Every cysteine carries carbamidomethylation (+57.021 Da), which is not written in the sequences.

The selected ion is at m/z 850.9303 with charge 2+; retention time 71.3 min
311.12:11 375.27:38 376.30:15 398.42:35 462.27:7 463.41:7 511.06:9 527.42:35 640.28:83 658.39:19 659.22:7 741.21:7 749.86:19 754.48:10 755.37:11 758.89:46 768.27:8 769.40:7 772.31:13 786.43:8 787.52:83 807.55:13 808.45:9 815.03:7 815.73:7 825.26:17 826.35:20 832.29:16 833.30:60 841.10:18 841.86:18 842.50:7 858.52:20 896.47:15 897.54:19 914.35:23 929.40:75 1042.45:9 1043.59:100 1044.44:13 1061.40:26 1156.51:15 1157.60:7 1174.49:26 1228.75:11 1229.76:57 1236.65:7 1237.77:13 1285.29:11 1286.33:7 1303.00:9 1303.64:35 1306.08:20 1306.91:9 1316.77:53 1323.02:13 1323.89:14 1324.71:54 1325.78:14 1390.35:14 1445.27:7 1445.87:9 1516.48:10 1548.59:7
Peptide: ALAESWNAAFLESSAK(+6.02) [99%]
PTMs: a heavy SILAC label on K16 | Precursor error: -3.1 ppm | Cleavages seen: 14 of 15 | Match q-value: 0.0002 | From protein: GTP-binding protein Rheb (Rheb, Q921J2) | Species: Mus musculus | Measured neutral mass: 1699.846 Da
Fragment ions: 311.12 is y3 | 398.42 is y4 | 527.42 is y5 | 640.28 is y6 | 658.39 is b6 | 659.22 is b6 13C | 754.48 is b7-H2O | 755.37 is b7-NH3 | 758.89 is y14^2 | 772.31 is b7 | 787.52 is y7 | 815.73 is y15^2 | 826.35 is b8-NH3 | 858.52 is y8 | 896.47 is b9-H2O | 897.54 is b9-NH3 | 914.35 is b9 | 929.40 is y9 | 1043.59 is y10 | 1044.44 is y10 13C | 1061.40 is b10 | 1156.51 is b11-H2O | 1174.49 is b11 | 1229.76 is y11 | 1303.64 is b12 | 1316.77 is y12 | 1445.87 is y13 | 1548.59 is b15

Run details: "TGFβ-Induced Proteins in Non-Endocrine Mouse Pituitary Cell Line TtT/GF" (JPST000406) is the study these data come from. The specimen is from Mus musculus. The sample: strain: TtT/GF; material: cultured cells; silac mix: vehicle (light) and TGFβ (heavy); fraction: fraction 4. Peptides were generated by digestion with trypsin. Acquired on LTQ Orbitrap. Fragment m/z values are accurate only to about 0.5.